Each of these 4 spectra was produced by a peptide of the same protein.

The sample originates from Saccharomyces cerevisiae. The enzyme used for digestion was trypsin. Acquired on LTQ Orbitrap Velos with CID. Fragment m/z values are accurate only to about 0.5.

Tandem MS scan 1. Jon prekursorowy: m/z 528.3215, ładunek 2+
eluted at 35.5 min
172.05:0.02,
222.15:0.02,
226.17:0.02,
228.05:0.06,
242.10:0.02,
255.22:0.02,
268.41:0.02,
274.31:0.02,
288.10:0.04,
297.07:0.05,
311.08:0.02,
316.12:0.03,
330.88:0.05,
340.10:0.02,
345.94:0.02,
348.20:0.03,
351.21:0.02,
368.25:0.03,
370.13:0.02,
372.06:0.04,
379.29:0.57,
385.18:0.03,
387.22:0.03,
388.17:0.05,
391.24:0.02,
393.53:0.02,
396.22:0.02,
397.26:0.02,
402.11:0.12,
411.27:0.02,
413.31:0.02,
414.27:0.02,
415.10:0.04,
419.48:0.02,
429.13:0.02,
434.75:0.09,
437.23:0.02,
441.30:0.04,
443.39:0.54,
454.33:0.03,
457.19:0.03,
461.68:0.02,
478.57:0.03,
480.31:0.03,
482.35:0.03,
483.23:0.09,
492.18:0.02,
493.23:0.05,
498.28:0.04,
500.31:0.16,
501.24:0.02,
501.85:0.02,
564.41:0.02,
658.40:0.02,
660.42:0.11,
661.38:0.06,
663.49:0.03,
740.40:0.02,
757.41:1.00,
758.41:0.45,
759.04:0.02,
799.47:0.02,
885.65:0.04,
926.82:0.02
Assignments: 660.42 [y6] | 330.88 [y6++] | 757.41 [y7] | 885.65 [y8] | 443.39 [y8++] | 663.49 [b7] | 368.25 [a4] | 379.29 [y7++ or b4-NH3] | 661.38 [y6 isotope] | 758.41 [y7 isotope]
What it could be: {"AVKPPGLFAR": "good, 95%"}

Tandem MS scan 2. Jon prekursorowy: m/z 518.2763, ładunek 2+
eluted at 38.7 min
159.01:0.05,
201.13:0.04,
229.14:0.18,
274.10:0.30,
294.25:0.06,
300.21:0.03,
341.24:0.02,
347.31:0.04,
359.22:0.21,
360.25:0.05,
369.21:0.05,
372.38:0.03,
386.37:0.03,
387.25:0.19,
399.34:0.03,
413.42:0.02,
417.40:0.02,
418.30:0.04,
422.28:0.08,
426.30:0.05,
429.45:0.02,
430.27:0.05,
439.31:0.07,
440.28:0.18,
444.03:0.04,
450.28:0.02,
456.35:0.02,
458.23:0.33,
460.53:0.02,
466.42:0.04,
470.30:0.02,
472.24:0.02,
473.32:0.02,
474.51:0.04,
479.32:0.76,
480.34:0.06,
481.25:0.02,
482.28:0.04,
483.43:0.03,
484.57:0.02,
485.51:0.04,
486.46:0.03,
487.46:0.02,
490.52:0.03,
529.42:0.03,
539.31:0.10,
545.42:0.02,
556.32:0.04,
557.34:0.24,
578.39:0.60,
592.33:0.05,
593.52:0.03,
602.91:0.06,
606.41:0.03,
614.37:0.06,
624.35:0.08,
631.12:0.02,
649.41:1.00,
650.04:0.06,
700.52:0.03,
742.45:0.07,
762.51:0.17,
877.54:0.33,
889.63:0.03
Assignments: 294.25 [y2] | 422.28 [y3] | 479.32 [y4] | 578.39 [y5] | 649.41 [y6] | 762.51 [y7] | 877.54 [y8] | 274.10 [b3] | 387.25 [b4] | 458.23 [b5] | 557.34 [b6] | 614.37 [b7] | 742.45 [b8] | 889.63 [b9] | 369.21 [b4-H2O] | 440.28 [b5-H2O] | 539.31 [b6-H2O] | 359.22 [a4] | 480.34 [y4 isotope]
What it could be: {"SADIAVGQFK": "firm, 99%"}

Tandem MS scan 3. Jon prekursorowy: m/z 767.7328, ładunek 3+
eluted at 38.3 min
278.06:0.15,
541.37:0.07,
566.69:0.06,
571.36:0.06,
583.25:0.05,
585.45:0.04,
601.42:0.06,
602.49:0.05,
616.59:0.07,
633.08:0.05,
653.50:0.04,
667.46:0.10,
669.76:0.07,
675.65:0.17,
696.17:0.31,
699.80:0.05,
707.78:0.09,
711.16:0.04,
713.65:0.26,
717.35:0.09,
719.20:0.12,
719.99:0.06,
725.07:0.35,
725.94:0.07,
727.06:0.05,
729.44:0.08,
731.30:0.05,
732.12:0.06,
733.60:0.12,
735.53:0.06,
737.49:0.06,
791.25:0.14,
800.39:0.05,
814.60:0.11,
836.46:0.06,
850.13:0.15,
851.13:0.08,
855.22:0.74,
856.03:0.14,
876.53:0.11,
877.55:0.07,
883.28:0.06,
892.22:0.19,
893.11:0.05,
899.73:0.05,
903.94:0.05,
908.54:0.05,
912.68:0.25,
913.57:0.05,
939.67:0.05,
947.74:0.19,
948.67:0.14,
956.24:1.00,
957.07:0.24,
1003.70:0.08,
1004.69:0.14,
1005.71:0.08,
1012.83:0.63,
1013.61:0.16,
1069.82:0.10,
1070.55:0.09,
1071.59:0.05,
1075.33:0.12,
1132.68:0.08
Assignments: 601.42 [y5] | 729.44 [y6] | 876.53 [y7] | 1004.69 [y8] | 1132.68 [y9] | 616.59 [y10++] | 733.60 [y12++] | 855.22 [y14++] | 912.68 [y15++] | 956.24 [y16++] | 1012.83 [y17++] | 675.65 [y17+++] | 1069.82 [y18++] | 278.06 [b2] | 836.46 [b7] | 1070.55 [b9] | 585.45 [b10++] | 719.20 [b18+++] | 1003.70 [y17-H2O++] | 713.65 [b12++ or y18+++] | 877.55 [y7 isotope] | 1005.71 [y8 isotope] | 1071.59 [b9 isotope]
What it could be: {"YNISDSRPHVQQFQNAIRK": "firm, 99%"}

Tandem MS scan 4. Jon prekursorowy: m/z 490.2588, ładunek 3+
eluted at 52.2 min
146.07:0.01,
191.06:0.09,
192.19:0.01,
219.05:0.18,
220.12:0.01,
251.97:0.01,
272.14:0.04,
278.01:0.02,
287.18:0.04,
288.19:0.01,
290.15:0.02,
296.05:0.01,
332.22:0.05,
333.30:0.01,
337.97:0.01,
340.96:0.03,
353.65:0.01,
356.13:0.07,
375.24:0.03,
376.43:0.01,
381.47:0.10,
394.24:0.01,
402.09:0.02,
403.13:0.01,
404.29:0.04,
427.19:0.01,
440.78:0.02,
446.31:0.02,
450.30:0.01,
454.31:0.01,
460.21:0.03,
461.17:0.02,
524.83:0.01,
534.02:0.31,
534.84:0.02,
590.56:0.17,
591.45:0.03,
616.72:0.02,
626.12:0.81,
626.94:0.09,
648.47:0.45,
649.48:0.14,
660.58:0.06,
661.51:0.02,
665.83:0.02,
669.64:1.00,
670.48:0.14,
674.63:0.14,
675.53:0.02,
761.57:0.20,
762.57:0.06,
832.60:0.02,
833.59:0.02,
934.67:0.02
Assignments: 404.29 [y4] | 460.21 [y8++] | 534.02 [y9++] | 590.56 [y10++] | 626.12 [y11++] | 669.64 [y12++] | 219.05 [b2] | 660.58 [y12-H2O++] | 272.14 [b3-H2O] | 191.06 [a2] | 375.24 [a4]
What it could be: {"MSAIFRFPDGSIK": "firm, 99%"}

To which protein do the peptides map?
Phospholipid-transporting ATPase DRS2 (DRS2, P39524).

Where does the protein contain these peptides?
AVKPPGLFAR (105-114), MSAIFRFPDGSIK (705-717), SADIAVGQFK (982-991), YNISDSRPHVQQFQNAIRK (1244-1262).

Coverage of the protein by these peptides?
They cover 4% of the protein, 52 of its 1355 residues.